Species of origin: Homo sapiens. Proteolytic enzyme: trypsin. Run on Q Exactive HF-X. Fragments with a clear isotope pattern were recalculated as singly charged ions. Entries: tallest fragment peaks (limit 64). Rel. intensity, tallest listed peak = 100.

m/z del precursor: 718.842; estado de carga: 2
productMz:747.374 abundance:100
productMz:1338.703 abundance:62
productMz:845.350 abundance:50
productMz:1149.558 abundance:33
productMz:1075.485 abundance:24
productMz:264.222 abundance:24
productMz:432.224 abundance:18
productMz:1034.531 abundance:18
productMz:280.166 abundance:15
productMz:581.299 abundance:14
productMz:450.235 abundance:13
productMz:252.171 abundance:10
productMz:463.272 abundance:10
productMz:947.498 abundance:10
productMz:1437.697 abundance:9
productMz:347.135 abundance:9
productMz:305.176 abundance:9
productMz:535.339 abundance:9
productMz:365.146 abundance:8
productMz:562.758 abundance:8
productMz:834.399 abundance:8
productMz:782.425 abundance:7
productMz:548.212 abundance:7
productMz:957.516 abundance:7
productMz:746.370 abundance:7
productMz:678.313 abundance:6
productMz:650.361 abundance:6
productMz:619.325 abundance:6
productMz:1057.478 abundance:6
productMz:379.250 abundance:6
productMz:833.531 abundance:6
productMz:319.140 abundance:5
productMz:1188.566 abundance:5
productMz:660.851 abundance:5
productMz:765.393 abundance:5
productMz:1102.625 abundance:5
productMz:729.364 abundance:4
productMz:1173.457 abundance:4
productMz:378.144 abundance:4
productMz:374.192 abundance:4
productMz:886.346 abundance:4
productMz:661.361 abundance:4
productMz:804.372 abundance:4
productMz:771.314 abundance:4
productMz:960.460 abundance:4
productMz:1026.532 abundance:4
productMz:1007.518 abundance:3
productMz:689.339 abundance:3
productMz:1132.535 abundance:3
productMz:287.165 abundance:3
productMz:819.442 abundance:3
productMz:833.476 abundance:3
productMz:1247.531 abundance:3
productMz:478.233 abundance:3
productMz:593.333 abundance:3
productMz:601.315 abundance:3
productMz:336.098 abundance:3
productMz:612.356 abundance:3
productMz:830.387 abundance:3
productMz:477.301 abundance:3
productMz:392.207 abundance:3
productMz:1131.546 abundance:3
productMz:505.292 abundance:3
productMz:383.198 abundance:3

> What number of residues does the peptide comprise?
It contains 13 residues.

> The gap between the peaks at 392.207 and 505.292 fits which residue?
Gap 113.085: leucine or isoleucine (L/I), residue mass 113.084.

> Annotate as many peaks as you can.
- y_2+, 264.222
- y_3+, 379.250
- y_5+, 535.339
- y_6+, 650.361
- y_7+, 765.393
- y_7++, 383.198
- y_11+, 1247.531
- b_3+, 305.176
- b_4+, 392.207
- b_5+, 505.292
- b_11+, 1173.457
- y_7-H2O+, 747.374
- y_9-H3PO4+, 947.498
- y_10-H3PO4+, 1034.531
- y_11-H3PO4+, 1149.558
- b_3-H2O+, 287.165
- b_4-H2O+, 374.192
- b_7-H3PO4+, 689.339
- b_8-H3PO4+, 804.372
- b_10-H3PO4+, 960.460
- b_11-H3PO4+, 1075.485
- b_12-H3PO4+, 1188.566

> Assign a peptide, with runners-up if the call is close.
- GK[+4.0251]DSLS[+79.9663]DDGVDLK[+4.0251]	secure

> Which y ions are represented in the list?
y2, y3, y5, y6, y7 and y11.

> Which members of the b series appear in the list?
b3, b4, b5 and b11.

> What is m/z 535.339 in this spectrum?
The peak at m/z 535.339 is the ion y_5+, which here means the last 5 residues (GVDLK), charge 1+.

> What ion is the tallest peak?
m/z 747.374 represents y_7-H2O+, namely the last 7 residues (DDGVDLK), charge 1+ after loss of water.